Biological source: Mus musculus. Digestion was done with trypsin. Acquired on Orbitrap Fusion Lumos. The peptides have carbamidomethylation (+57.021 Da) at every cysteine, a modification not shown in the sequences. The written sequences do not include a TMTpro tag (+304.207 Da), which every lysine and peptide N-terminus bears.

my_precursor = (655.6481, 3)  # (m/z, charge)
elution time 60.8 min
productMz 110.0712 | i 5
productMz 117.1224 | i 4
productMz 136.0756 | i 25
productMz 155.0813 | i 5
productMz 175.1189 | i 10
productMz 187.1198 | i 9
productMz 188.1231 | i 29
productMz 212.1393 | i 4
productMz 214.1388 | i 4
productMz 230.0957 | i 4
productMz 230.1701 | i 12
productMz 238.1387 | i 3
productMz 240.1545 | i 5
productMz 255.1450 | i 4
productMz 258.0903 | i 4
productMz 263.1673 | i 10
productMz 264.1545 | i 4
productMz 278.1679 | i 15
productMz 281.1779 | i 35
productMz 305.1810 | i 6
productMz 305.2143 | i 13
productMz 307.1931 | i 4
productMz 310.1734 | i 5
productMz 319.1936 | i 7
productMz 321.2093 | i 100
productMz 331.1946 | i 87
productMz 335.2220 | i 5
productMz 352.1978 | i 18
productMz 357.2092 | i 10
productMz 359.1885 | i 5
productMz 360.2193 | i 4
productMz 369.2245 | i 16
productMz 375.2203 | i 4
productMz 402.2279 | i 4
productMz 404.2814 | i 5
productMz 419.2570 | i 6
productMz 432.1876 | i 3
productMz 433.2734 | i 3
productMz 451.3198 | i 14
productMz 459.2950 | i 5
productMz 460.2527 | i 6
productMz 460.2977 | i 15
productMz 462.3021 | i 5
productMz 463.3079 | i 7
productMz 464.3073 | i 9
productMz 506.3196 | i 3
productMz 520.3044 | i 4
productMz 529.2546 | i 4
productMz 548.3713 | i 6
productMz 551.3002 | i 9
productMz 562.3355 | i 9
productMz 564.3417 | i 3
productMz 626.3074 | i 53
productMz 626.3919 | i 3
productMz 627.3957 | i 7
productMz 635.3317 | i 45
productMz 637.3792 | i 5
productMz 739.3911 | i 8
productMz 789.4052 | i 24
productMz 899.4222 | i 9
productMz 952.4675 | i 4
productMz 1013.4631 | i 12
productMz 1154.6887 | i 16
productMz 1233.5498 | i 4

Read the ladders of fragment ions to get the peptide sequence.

For precursor m/z 655.6481 and charge 3+: neutral mass 1963.922 Da.

From the C-terminus, the y series, with water plus one proton (19.018) as its origin:
y1 175.1189: +156.1011 = R
y3 369.2245: +194.1056 = a mass that would fit P + P
y4 529.2546: +160.0301 = C(+57.02)
y5 626.3074: +97.0528 = P
y6 739.3911: +113.0837 = L/I
y7 899.4222: +160.0311 = C(+57.02)
y8 1013.4631: +114.0409 = N
y10 1233.5498: +220.0867 = a gap that fits G + Y (order open)
The whole peptide (MH+) lies 731.38 above the last y ion, matching a gap, not read here

b ladder from the N-terminus, baseline proton = 1.007:
b1 419.2570: +418.2497 = N with the terminal +304.21
b2 520.3044: +101.0474 = T
b3 635.3317: +115.0273 = D
b5 789.4052: +154.0735 = a gap that fits G + P (order open)
b6 952.4675: +163.0623 = Y

Joining the ladders at b 635.3317 and y 1233.5498: 97.06 = P
Joining the ladders at b 789.4052 and y 1233.5498: 57.02 = G

Sequence with mass gaps: NTDPGYNCLPC[194.1056 Da]R. L stands for leucine or isoleucine, which have the same mass.

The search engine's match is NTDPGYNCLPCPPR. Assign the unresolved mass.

PP accounts for the 194.1056 gap (calc. 194.106).
Whole peptide: calculated 1963.921 Da, measured 1963.922.

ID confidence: confident
Peak labels:
y1: 175.1189
y3: 369.2245
y4: 529.2546
y5: 626.3074
y6: 739.3911
y7: 899.4222
y8: 1013.4631
y10: 1233.5498
b1: 419.2570
b2: 520.3044
b3: 635.3317
b5: 789.4052
b6: 952.4675
y2-NH3: 255.1450
y3-NH3: 352.1978
internal PGYN: 432.1876
imm(Y): 136.0756
intact tag: 305.2143